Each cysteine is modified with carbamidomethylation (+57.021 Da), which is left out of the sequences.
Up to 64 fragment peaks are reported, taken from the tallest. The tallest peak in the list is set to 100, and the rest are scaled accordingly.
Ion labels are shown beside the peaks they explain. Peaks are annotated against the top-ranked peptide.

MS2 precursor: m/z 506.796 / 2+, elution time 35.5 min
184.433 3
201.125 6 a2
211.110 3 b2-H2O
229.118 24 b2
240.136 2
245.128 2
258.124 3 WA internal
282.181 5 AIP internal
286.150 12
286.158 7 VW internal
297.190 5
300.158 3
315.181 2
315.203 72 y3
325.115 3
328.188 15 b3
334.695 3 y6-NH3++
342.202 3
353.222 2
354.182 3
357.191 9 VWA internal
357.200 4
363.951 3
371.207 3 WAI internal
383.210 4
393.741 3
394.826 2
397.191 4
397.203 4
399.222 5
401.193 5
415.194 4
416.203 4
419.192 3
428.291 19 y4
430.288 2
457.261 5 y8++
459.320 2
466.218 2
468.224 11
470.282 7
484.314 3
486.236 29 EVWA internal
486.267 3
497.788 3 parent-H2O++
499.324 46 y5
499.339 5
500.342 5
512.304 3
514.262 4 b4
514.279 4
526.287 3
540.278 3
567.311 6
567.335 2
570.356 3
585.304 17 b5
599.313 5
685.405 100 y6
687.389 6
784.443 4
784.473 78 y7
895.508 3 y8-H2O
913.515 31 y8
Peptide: VEVWAIPAK - secure
PTMs: none | Calculated mass: 1011.5753 Da | Intensity explained: 74% | Cleavages seen: 6 of 8 | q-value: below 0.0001 | Protein's organism: Brucella abortus | Stretches of unproven order: P7-K9

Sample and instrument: The material is from Brucella abortus. Sample conditions: material: cell lysate; extract: Strep-tag affinity pull-down of MpcA (MagStrep XT beads). The peptides result from digestion with trypsin. Instrument = timsTOF Pro.